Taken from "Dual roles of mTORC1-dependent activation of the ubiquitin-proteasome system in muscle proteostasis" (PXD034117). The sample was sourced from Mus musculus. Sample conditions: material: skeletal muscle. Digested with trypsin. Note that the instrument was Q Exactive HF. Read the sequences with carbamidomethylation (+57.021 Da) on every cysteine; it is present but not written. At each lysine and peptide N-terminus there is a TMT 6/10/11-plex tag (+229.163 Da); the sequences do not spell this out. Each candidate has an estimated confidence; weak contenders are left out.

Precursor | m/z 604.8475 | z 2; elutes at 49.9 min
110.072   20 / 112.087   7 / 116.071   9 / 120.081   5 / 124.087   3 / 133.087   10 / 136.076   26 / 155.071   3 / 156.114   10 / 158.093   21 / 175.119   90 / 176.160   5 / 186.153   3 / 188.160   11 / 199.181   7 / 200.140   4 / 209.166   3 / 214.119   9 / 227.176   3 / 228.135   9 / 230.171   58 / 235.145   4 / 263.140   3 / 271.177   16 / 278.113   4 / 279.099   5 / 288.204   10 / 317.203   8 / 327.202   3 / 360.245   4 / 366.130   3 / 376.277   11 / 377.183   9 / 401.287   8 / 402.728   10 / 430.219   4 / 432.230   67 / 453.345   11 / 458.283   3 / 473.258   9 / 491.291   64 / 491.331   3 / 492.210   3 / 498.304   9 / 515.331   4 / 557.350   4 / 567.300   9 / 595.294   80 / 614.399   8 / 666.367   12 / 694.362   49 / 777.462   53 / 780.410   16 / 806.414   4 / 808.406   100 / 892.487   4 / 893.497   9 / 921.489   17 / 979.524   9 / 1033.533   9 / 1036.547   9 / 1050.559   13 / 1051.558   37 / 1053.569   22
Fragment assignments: 112.087 is immonium R-NH3, 136.076 is immonium Y, 158.093 is y1-NH3, 175.119 is y1, 199.181 is int LI-CO, 200.140 is int NL-CO, 214.119 is int VN, 227.176 is int LI, 228.135 is int NL, 230.171 is tag ion, 235.145 is int YV-CO, 263.140 is int YV, 271.177 is y2-NH3, 279.099 is int DY, 288.204 is y2, 317.203 is b1, 327.202 is int VNL, 377.183 is int YVN, 401.287 is y3, 432.230 is b2, 492.210 is int DYVN, 498.304 is y4-NH3, 515.331 is y4, 567.300 is a3, 595.294 is b3, 614.399 is y5, 666.367 is a4, 694.362 is b4, 777.462 is y6, 780.410 is a5, 808.406 is b5, 892.487 is y7, 893.497 is a6, 921.489 is b6
Suggested sequence: SDYVNLIR
Confidence: very high
Molecular formula: C51[13C]4H90N13[15N]O16
Share of listed intensity explained: 70%
Measured neutral mass: 1207.680 Da